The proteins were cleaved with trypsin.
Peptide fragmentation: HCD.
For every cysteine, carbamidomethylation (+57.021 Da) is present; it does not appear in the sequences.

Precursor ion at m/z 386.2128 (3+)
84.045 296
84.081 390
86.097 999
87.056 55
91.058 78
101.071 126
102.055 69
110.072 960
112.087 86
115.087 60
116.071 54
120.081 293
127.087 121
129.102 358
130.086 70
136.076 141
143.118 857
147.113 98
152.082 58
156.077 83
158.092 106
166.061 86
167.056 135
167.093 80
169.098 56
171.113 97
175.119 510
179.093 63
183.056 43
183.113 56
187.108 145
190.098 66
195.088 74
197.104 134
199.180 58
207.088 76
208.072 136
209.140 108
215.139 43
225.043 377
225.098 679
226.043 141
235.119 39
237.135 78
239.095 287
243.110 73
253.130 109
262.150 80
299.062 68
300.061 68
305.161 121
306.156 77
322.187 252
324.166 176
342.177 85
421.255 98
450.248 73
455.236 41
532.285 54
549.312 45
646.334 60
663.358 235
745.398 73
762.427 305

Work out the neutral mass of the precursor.
Evaluating 3 × (m/z − 1.00728) gives 1155.617 Da.

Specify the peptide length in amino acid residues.
Its length is 10 residues.

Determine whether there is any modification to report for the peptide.
None to report.

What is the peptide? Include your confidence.
AVSHVNQVFR (near certain, 99%)

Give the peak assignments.
imm. Q-NH3 84.045
imm. N 87.056
imm. Q 101.071
imm. H 110.072
imm. R-NH3 112.087
imm. F 120.081
a2 143.118
y1-NH3 158.092
b2 171.113
y1 175.119
y2-NH3 305.161
internal VSH-H2O 306.156
y2 322.187
internal VSH 324.166
internal VNQ 342.177
y3 421.255
y7²⁺ 450.248
y4-NH3 532.285
y4 549.312
y5-NH3 646.334
y5 663.358
y6-NH3 745.398
y6 762.427

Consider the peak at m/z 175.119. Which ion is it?
Ion y1 is the peak at m/z 175.119: the last residue (R), charge 1+.

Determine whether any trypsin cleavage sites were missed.
No site was missed.

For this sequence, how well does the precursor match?
Computed m/z 386.2122, giving +1.5 ppm error.

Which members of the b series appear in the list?
b2.